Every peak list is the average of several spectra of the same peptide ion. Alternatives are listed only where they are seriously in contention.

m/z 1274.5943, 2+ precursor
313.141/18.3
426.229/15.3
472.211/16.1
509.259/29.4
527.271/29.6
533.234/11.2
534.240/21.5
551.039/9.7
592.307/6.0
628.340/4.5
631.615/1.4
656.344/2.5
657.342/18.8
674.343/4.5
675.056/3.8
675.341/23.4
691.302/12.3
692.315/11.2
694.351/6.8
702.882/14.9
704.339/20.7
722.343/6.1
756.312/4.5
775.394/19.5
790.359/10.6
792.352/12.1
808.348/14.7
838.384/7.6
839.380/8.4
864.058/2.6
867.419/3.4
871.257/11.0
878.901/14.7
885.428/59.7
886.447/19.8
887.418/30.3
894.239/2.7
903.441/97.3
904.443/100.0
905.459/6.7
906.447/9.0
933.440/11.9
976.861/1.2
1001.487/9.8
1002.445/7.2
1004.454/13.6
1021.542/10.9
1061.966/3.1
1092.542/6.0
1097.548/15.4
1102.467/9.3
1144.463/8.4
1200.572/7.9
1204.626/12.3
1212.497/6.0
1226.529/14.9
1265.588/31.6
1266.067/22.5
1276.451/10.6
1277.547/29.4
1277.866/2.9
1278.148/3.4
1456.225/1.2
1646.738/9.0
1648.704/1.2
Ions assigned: b3 313.141 | b4 426.229 | b5-H2O 509.259 | b5 527.271 | y4 533.234 | b6-H2O 656.344 | b6-NH3 657.342 | b6 674.343 | y6 691.302 | y6 isotope 692.315 | b7 775.394 | y7 838.384 | y15-NH3++ 878.901 | b8-H2O 885.428 | b8-NH3 886.447 | y15++ 887.418 | b8 903.441 | b8 isotope 904.443 | b8 2nd isotope 905.459 | y8 1001.487 | y17-H2O++ 1002.445 | y18++ 1061.966 | b10 1097.548 | y9 1102.467 | prec-H2O++ 1265.588 | prec-NH3++ 1266.067
Ranking:
1. PSQITFTQPPYGETYFGTPTC(cam)R, 99%
Share of listed intensity explained: 62%
Cleavages seen: 12 of 21

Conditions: Sampled organism(s): Zea mays. Ion dissociation was performed by CID.